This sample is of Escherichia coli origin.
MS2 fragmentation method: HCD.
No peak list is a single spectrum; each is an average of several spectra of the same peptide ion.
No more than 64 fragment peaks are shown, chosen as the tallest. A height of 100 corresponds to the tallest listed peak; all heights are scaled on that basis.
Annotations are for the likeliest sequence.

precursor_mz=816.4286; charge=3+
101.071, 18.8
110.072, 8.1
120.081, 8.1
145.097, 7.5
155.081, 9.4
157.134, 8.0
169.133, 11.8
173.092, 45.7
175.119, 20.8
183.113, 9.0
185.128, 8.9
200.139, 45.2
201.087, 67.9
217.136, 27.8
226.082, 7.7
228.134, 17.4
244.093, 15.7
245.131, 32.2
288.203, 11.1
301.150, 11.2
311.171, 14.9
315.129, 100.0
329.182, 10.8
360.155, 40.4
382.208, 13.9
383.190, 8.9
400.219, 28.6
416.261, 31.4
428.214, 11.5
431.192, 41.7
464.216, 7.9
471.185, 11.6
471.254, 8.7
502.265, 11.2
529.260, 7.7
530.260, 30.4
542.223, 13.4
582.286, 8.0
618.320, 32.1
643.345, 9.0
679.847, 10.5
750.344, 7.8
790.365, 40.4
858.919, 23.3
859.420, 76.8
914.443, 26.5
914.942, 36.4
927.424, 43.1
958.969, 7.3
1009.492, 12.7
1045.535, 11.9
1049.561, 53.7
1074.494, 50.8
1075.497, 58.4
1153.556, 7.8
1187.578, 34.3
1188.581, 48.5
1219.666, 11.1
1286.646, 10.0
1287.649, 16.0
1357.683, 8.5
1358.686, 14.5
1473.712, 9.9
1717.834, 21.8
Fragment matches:
101.07  imm Q
110.07  imm H
175.12  y1
217.14  a2
245.13  b2
288.20  y2
400.22  y3-NH3
1045.54  y18(2+)
1153.56  y9
First choice: LMIPSLAQAQQLNEDHIQELR
Chance of being right: 0.90
Modifications: none
Monoisotopic mass: 2446.2638 Da
Order taken from the database: L1-M2, P4-L12, N13-E19